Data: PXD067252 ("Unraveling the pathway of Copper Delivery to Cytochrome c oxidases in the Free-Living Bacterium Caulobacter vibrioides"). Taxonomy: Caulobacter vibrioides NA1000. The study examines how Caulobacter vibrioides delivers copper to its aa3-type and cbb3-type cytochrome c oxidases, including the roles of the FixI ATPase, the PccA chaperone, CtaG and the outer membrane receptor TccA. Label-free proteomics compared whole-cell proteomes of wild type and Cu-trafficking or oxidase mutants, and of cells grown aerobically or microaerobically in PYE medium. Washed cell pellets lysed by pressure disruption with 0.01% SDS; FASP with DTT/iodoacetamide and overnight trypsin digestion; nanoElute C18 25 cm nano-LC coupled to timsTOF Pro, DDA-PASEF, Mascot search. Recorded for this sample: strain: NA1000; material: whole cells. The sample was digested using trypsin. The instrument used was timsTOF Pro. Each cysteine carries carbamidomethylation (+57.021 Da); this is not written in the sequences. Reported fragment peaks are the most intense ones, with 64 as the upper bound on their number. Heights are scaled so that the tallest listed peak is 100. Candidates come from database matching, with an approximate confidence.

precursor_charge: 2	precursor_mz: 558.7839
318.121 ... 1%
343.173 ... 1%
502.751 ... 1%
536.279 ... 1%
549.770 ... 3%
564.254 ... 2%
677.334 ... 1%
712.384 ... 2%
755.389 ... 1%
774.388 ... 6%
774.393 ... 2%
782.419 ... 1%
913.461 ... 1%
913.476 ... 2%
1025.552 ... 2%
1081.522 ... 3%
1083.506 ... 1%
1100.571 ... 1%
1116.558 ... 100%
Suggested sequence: GERPLASACR [good]
Chemical formula: C44H77N17O15S | Theoretical neutral mass: 1115.5506 Da | Error: +2.4 ppm | Explained intensity: 86% | Bonds covered: 4 of 9 | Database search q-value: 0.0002 | From protein: RHH DNA-binding protein (CCNA_01597, A0A0H3C8C6) | Residues: 51-60 | Taxon: Caulobacter vibrioides
Fragment matches: 564.254 [y5] | 677.334 [y6] | 774.393 [y7] | 343.173 [b3] | 782.419 [b8] | 318.121 [y2-NH3] | 913.461 [y8-NH3] | 536.279 [b5-NH3] | 549.770 [p-H2O^2] | 1116.558 [p]